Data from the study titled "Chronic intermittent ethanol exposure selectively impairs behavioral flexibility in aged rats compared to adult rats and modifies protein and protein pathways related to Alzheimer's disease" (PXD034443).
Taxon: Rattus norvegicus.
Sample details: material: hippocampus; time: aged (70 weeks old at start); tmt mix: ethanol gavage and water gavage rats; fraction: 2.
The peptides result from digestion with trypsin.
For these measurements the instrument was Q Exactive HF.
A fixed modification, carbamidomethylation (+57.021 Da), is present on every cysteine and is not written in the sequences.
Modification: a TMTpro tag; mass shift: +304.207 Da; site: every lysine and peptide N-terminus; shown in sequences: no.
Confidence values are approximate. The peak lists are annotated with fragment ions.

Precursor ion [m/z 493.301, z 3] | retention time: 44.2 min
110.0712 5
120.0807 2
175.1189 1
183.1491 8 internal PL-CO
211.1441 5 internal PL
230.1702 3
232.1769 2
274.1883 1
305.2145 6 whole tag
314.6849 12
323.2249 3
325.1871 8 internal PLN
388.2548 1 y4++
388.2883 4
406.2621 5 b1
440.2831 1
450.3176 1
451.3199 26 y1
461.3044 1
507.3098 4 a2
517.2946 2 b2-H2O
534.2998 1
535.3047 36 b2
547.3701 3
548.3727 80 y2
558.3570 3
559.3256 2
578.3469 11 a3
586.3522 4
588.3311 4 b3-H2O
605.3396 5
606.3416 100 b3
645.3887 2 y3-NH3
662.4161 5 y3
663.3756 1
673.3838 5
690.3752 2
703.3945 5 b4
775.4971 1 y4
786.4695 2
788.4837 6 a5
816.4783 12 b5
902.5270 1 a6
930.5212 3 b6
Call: TEAPLNPK
ID confidence: 99%
Also possible: nothing close
Modifications: only the fixed ones
Share of listed intensity explained: 84%
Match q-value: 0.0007
Neutral mass: 1476.881 Da